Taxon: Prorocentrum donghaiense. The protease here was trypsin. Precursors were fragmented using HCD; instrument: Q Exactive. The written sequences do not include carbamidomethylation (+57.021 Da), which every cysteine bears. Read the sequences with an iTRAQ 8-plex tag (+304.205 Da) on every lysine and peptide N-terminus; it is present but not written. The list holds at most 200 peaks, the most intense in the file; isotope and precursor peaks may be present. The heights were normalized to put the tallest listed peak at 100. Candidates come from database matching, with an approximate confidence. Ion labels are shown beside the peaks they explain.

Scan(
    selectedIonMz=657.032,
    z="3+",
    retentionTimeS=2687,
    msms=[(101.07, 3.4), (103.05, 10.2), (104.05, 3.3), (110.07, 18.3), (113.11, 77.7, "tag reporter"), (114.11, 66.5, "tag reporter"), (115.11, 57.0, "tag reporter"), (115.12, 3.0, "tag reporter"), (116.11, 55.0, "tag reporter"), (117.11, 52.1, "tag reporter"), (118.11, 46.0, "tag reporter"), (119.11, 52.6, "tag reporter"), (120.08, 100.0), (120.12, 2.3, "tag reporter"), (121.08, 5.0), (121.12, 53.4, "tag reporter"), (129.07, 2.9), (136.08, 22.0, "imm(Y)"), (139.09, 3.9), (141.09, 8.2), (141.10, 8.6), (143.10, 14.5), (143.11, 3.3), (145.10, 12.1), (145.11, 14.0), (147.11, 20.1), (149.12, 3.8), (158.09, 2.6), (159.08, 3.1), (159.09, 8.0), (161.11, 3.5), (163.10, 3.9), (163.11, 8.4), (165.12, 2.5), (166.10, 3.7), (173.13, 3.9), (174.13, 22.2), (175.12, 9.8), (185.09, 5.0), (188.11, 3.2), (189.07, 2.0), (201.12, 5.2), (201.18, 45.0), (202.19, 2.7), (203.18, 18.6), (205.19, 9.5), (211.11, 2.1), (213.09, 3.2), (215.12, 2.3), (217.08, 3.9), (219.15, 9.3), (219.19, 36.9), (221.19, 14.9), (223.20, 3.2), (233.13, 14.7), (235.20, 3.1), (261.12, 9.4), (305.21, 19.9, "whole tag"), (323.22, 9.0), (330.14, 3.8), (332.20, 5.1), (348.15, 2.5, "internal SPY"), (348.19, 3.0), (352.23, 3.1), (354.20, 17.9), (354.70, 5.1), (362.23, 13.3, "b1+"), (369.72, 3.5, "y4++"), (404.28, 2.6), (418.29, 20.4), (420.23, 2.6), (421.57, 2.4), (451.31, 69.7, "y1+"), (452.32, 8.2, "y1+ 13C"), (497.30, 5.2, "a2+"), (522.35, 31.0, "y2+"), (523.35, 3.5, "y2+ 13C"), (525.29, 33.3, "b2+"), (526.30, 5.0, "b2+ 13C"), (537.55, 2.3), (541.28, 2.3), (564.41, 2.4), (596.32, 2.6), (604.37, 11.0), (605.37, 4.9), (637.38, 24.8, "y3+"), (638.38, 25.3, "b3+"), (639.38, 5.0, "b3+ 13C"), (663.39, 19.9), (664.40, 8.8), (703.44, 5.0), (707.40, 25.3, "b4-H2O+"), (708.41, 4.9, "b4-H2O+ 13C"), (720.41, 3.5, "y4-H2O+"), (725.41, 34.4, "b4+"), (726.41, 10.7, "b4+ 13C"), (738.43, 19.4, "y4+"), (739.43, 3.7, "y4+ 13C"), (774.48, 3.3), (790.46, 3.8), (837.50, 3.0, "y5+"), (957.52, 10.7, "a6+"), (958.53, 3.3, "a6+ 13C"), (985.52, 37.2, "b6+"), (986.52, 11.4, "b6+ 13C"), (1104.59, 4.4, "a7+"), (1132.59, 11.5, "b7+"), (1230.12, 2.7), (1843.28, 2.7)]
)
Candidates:
1. GYISPYFVTN[Deamidated]AK | 99%
Modifications: deamidation on N10 | Calculated mass: 1968.0818 Da | Share of listed intensity explained: 59% | Bonds covered: 10 of 11 | Order not shown by the fragments: P5-Y6